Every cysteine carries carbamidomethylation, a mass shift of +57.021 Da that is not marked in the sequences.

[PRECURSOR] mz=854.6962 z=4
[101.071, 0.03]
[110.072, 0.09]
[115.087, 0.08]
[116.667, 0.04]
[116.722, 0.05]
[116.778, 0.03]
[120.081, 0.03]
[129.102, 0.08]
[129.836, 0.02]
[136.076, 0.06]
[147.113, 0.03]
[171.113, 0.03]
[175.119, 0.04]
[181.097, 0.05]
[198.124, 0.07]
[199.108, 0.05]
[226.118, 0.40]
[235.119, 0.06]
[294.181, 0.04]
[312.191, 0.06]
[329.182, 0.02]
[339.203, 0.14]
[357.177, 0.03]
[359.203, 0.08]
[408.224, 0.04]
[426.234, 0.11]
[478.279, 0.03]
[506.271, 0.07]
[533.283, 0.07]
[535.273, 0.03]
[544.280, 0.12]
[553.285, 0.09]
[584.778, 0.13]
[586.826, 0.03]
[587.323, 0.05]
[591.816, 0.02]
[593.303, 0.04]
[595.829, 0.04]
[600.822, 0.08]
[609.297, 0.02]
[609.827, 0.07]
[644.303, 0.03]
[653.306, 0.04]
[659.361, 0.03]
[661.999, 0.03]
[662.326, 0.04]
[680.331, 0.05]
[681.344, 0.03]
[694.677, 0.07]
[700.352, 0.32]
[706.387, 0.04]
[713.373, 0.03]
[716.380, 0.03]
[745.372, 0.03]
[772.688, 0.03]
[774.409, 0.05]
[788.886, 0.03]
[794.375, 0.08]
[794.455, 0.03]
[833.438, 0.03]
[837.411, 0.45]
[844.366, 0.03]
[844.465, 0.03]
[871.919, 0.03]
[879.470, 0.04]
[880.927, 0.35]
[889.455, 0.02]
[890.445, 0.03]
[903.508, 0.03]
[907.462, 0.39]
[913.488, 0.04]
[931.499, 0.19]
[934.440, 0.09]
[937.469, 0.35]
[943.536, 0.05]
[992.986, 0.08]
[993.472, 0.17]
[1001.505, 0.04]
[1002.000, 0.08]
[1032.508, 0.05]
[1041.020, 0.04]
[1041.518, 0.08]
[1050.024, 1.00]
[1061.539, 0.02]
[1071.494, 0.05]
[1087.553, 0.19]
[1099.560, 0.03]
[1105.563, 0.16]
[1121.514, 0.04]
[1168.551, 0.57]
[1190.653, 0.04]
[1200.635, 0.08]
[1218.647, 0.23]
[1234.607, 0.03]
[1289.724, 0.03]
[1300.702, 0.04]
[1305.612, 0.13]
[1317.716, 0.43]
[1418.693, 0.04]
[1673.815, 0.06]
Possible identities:
* SSSLPHANLPTLVPQLSPSALHPHCGSGTLPSR (99%)
Formula: C148H239N45O46S
Calculated mass: 3414.7467 Da
Explained intensity: 81%
Backbone bonds with an ion: 21 of 32
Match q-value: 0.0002
Source protein: Muscular LMNA-interacting protein (MLIP, Q5VWP3)
Location: 659-691
Organism: Homo sapiens
Residues the ladder does not order: S1-H6, P10-T11, G26-L30, P31-S32
Matched peaks: 101.071 -> imm(Q), 110.072 -> imm(H), 171.113 -> internal PT-CO, 175.119 -> y1, 181.097 -> internal PT-H2O, 198.124 -> internal PQ-CO, 199.108 -> internal PT, 226.118 -> internal PQ, 235.119 -> internal PH, 294.181 -> internal LPT-H2O, 312.191 -> internal LPT, 329.182 -> internal QLS, 339.203 -> internal PQL, 357.177 -> b4-H2O, 359.203 -> y3, 426.234 -> internal NLPT, 506.271 -> internal PSALH, 533.283 -> internal PHANL, 544.280 -> b11-H2O^2, 553.285 -> b11^2, 584.778 -> y11^2, 600.822 -> b12-H2O^2, 609.297 -> b6, 609.827 -> b12^2, 644.303 -> y12-H2O^2, 653.306 -> y12^2, 659.361 -> b13^2, 662.326 -> b7-H2O, 680.331 -> b7, 700.352 -> y20^3, 745.372 -> y14^2, 774.409 -> y8, 788.886 -> y15^2, 794.375 -> b8, 837.411 -> y16^2, 871.919 -> y17-H2O^2, 879.470 -> a9, 880.927 -> y17^2, 889.455 -> b9-H2O, 907.462 -> b9, 934.440 -> y9, 937.469 -> y18^2, 992.986 -> y19-NH3^2, 1001.505 -> y19^2, 1002.000 -> y19^2 iso1, 1041.020 -> y20-H2O^2, 1041.518 -> y20-NH3^2, 1050.024 -> y20^2, 1071.494 -> y10, 1087.553 -> b11-H2O, 1099.560 -> y21^2, 1105.563 -> b11, 1168.551 -> y11, 1190.653 -> a12, 1200.635 -> b12-H2O, 1218.647 -> b12, 1289.724 -> a13, 1305.612 -> y12, 1317.716 -> b13, 1418.693 -> y13, 1673.815 -> y16

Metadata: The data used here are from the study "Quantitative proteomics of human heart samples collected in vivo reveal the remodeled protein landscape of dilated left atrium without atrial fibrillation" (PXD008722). Sample: Homo sapiens. Conditions of this sample: material: right atrium biopsy; clinical group: mitral valve regurgitation; fraction: 5. Digestion: trypsin. Fragment spectra were generated by HCD and measured on Q Exactive.